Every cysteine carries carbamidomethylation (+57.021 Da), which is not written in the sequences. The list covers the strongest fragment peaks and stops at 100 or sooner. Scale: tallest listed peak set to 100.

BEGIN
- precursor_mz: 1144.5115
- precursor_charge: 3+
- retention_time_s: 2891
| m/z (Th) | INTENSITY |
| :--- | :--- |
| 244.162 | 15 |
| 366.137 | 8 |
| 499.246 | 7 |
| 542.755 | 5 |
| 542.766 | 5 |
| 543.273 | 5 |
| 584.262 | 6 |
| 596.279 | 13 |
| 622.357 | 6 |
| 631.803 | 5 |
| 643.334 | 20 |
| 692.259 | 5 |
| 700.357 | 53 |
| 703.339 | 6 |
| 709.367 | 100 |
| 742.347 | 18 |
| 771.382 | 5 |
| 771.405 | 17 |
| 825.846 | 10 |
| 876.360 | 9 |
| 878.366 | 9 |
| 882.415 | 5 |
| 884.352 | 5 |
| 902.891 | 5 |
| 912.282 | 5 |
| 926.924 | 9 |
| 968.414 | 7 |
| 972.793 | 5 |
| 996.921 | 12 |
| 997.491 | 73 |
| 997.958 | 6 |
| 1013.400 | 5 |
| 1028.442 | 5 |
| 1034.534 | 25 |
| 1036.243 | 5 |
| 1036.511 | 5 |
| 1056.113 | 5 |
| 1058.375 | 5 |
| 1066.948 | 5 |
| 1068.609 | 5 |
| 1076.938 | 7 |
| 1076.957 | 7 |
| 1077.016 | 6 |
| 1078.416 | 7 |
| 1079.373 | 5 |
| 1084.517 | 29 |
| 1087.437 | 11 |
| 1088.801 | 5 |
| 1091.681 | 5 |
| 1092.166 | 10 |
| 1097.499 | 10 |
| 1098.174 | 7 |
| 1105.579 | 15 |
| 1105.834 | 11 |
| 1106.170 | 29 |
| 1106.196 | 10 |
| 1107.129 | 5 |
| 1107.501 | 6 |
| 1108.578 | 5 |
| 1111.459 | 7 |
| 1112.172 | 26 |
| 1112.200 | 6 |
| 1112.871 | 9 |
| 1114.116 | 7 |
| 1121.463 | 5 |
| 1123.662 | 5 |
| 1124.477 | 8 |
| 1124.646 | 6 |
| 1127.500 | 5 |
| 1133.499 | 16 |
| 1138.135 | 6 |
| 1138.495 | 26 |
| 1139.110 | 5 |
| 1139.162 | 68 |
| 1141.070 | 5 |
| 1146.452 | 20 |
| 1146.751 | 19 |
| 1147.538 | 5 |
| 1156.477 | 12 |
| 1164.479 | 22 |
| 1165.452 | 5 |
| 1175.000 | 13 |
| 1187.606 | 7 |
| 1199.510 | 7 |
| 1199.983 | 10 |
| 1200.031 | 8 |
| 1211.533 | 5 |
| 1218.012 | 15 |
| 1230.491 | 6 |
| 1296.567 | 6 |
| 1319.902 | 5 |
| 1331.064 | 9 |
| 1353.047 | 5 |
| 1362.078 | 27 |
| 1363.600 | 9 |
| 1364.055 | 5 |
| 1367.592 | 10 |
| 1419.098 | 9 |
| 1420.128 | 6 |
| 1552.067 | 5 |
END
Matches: {"HLDMVLPEVASSCGPSTS(+79.97)PSNTSPEAGPSSQPK": "75%", "HLDMVLPEVASSCGPS(+79.97)TSPSNTSPEAGPSSQPK": "10%", "HLDMVLPEVASSCGPST(+79.97)SPSNTSPEAGPSSQPK": "5%"}
Too few site-determining ions to place the modification firmly.
Protein: Inositol hexakisphosphate kinase 1 (IP6K1, Q92551); Location: 360-392
Peak identities for the first candidate:
* 244.162 = y2
* 499.246 = y10++
* 542.766 = y11++
* 584.262 = internal-PSNTSP
* 596.279 = b5
* 643.334 = y6
* 700.357 = y7
* 709.367 = b6
* 742.347 = y15++
* 771.405 = y8
* 825.846 = y16++
* 876.360 = y17++
* 882.415 = y9-H2O
* 968.414 = y19++
* 996.921 = y20++
* 997.491 = y10
* 1034.534 = b9
* 1066.948 = b20++
* 1076.938 = y21++
* 1084.517 = y11
* 1105.579 = b10
* 1111.459 = y22-H2O++
* 1138.495 = parent-H2O+++
* 1199.510 = y24++
* 1200.031 = y25-H3PO4++
* 1218.012 = b23++
* 1331.064 = b25++
* 1353.047 = y27-H2O++
* 1362.078 = y27++

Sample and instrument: Sample: Homo sapiens. Cleavage enzyme: trypsin. Analysis was carried out on autoflex.